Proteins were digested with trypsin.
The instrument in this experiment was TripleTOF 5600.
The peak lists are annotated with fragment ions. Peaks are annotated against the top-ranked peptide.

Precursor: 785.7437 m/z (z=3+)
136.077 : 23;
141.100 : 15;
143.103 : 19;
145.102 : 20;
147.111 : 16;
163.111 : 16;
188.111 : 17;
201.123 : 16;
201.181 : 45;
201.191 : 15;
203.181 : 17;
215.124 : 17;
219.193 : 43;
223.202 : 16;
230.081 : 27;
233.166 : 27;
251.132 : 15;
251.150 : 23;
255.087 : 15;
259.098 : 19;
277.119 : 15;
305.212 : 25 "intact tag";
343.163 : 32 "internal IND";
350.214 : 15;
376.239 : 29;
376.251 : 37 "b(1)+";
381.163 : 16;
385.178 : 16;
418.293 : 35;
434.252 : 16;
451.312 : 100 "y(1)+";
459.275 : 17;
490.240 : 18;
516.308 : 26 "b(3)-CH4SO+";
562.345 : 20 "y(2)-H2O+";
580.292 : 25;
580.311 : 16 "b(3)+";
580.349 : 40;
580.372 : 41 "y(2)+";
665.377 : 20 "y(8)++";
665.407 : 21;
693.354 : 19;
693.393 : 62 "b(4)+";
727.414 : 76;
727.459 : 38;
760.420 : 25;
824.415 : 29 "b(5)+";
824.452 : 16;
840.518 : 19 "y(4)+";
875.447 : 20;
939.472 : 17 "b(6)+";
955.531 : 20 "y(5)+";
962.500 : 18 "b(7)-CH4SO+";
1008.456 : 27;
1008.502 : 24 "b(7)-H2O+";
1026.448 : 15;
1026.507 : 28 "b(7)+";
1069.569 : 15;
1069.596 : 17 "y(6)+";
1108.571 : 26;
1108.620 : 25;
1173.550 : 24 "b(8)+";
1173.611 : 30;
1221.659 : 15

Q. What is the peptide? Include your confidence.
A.
1. [iTRAQ8plex]-AM[Oxidation]GIMN[Deamidated]SFINDIFEK[iTRAQ8plex], very high

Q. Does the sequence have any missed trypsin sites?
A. Missed sites: 0.